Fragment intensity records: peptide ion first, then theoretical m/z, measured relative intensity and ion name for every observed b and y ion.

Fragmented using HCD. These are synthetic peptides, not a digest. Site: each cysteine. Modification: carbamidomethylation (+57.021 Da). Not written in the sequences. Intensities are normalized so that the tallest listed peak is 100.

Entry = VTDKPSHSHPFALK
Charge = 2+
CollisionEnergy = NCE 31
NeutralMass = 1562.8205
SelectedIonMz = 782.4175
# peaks
147.113(10)(y1)  201.123(8)(b2)  260.197(13)(y2)  331.234(17)(y3)  444.245(9)(b4)  478.302(5)(y4)
495.244(11)(b9++)  541.298(2)(b5)  543.770(2)(b10++)  560.799(13)(y10++)  575.355(59)(y5)  617.304(15)(b11++)
624.846(33)(y11++)  628.330(3)(b6)  652.823(31)(b12++)  682.359(13)(y12++)  709.365(27)(b13++)  712.414(7)(y6)
732.883(15)(y13++)  765.389(9)(b7)  799.446(14)(y7)  852.421(6)(b8)  936.505(9)(y8)  989.480(31)(b9)
1023.537(9)(y9)  1120.590(100)(y10)  1233.601(5)(b11)  1248.685(3)(y11)  1304.638(4)(b12)  1363.712(4)(y12)
1417.722(1)(b13)  1464.759(1)(y13)

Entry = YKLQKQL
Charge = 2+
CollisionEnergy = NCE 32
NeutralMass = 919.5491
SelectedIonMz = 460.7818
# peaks
132.102(21)(y1)  260.160(26)(y2)  292.166(66)(b2)  331.205(6)(b5++)  379.250(61)(y6++)  388.255(100)(y3)
395.235(21)(b6++)  405.250(32)(b3)  516.314(35)(y4)  533.308(15)(b4)  629.398(75)(y5)  661.403(30)(b5)
757.493(31)(y6)  789.462(6)(b6)

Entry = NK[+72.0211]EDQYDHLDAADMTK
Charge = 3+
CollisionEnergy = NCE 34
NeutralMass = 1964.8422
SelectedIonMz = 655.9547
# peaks
147.113(82)(y1)  248.160(69)(y2)  315.166(100)(b2)  379.201(56)(y3)  444.209(17)(b3)  494.228(25)(y4)
501.240(27)(y9++)  551.725(3)(b8++)  558.753(17)(y10++)  565.265(18)(y5)  636.302(38)(y6)  640.285(19)(y11++)
665.781(3)(b10++)  687.294(5)(b5)  701.299(3)(b11++)  704.314(13)(y12++)  751.329(61)(y7)  761.828(44)(y13++)
826.349(51)(y14++)  864.413(56)(y8)  926.407(7)(y15++)  1001.472(34)(y9)  1116.499(28)(y10)  1279.562(20)(y11)
1587.656(4)(b13)

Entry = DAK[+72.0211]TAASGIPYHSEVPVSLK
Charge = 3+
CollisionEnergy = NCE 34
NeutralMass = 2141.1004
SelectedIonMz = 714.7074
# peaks
147.113(47)(y1)  187.071(16)(b2)  260.197(19)(y2)  272.179(5)(y5++)  347.229(33)(y3)  387.187(93)(b3)
488.235(15)(b4)  498.280(38)(y9++)  543.350(53)(y5)  559.272(5)(b5)  579.811(11)(y10++)  628.338(91)(y11++)
642.419(14)(y6)  713.390(6)(y13++)  756.906(11)(y14++)  771.461(10)(y7)  792.425(11)(y15++)  827.944(14)(y16++)
858.493(36)(y8)  878.467(15)(y17++)  995.552(19)(y9)  1158.615(6)(y10)  1255.668(100)(y11)

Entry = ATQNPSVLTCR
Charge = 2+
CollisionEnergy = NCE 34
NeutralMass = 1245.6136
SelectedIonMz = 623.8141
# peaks
173.092(6)(b2)  175.119(30)(y1)  335.150(3)(y2)  415.194(6)(b4)  416.721(8)(y7++)  436.197(12)(y3)
549.281(24)(y4)  648.350(12)(y5)  735.382(14)(y6)  832.435(100)(y7)  946.477(37)(y8)  1074.536(5)(y9)

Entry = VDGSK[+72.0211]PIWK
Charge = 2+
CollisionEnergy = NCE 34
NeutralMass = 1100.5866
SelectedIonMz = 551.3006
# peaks
147.113(22)(y1)  215.103(27)(b2)  272.124(4)(b3)  272.168(3)(y4++)  333.192(47)(y2)  372.226(5)(y5++)
415.742(3)(y6++)  444.253(2)(y7++)  446.276(5)(y3)  543.329(100)(y4)  743.445(21)(y5)  830.477(7)(y6)
887.499(59)(y7)  1002.525(63)(y8)